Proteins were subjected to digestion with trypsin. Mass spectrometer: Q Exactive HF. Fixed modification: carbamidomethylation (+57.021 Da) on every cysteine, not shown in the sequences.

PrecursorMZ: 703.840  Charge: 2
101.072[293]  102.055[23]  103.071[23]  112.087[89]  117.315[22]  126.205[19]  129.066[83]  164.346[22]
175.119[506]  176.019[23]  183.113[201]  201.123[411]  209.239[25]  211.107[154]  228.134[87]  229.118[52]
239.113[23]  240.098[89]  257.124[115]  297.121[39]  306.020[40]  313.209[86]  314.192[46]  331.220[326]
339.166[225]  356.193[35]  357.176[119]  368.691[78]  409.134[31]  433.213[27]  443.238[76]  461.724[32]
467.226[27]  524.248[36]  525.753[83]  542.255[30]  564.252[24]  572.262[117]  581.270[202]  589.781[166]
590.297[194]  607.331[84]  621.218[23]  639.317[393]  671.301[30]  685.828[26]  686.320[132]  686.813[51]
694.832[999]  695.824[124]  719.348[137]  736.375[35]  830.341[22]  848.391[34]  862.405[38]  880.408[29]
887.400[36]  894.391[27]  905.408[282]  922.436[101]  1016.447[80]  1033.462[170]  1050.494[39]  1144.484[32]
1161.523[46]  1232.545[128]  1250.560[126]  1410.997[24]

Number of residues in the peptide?
Its length is 11 residues.

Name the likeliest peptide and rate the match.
{"EVQQGEEFERR": "99%"}

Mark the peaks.
imm. Q	101.072
a1	102.055
imm. R-17	112.087
y1	175.119
a2	201.123
b2-18	211.107
int(VQ)	228.134
b2	229.118
int(QQ)	257.124
y2-18	313.209
y2-17	314.192
y2	331.220
b3-18	339.166
int(VQQ)	356.193
b3	357.176
y5^2+	368.691
y6^2+	433.213
y3-17	443.238
y7^2+	461.724
b4-18	467.226
b5-18	524.248
y8^2+	525.753
b5	542.255
y9-17^2+	581.270
y9^2+	589.781
y4	607.331
y10^2+	639.317
b6	671.301
prec-18^2+	694.832
y5-17	719.348
y5	736.375
y6-17	848.391
y7-17	905.408
y7	922.436
y8-17	1033.462
y8	1050.494
y9-17	1161.523
b10	1232.545

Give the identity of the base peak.
Ion prec-18^2+ is the peak at m/z 694.832: the whole peptide after loss of water.

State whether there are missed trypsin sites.
Number missed: 1, directly after R10.

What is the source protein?
Adenylate kinase isoenzyme 1 (AK1, P00568), residues 98 to 108.